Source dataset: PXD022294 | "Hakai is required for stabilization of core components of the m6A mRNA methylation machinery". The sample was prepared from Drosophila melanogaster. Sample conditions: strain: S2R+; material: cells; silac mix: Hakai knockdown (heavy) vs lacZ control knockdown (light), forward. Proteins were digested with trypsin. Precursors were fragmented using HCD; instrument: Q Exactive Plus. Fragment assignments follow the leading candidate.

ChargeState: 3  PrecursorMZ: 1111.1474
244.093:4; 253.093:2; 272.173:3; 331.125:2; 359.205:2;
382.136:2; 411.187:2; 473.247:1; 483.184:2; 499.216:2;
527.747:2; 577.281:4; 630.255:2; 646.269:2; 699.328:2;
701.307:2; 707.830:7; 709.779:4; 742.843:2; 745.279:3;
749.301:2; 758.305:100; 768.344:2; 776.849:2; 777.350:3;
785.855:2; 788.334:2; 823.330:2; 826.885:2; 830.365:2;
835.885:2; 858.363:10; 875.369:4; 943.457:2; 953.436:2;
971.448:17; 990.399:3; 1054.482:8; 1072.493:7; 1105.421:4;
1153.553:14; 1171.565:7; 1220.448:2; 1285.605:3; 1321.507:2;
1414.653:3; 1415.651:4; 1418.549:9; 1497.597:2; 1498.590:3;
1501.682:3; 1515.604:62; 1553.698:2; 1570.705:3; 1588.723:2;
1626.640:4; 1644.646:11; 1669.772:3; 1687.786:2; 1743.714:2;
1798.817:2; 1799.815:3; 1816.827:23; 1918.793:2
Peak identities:
272.17,y2 +PR
359.21,y3 +S
473.25,y4 +N
701.31,y5 +C[Nethylmaleimide]
788.33,y6 +S
875.37,y7 +S
990.40,y8 +D
1105.42,y9 +D
1220.45,y10 +D
1321.51,y11 +T
1418.55,y12 +P
709.78,y12 2+
1515.60,y13 +P
758.31,y13 2+
1644.65,y14 +E
1743.71,y15 +V
253.09,b2 +DH
483.18,b4 +TE
630.26,b5 +F
745.28,b6 +D
858.36,b7 +L
971.45,b8 +L
1072.49,b9 +T
1171.57,b10 +V
1285.61,b11 +N
1414.65,b12 +E
707.83,b12 2+
1501.68,b13 +S
1588.72,b14 +S
1687.79,b15 +V
1816.83,b16 +E
1497.60,y13-H2O
1498.59,y13-NH3
749.30,y13-H2O 2+
1626.64,y14-H2O
953.44,b8-H2O
1054.48,b9-H2O
527.75,b9-H2O 2+
1153.55,b10-H2O
577.28,b10-H2O 2+
1570.71,b14-H2O
785.86,b14-H2O 2+
1669.77,b15-H2O
835.89,b15-NH3 2+
1798.82,b16-H2O
1799.82,b16-NH3
830.37,a7
943.46,a8
244.09,internal-NE
331.13,internal-NES
411.19,internal-PPTD
1415.65,b12 M+1
Best candidate: DHTEFDLLTVNESSVEPPTDDDSSC[Nethylmaleimide]NSPR (prob. 99%)
PTMs: N-ethylmaleimide on C25 | Elemental formula: C137H207N37O58S | Error: +2.9 ppm | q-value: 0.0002 | Protein: Eukaryotic translation initiation factor 3 subunit D-1 (eIF3d1, Q9VCK0) | Position in protein: 288-316 | Residues whose order the peaks leave open: D1-H2, T3-E4, P28-R29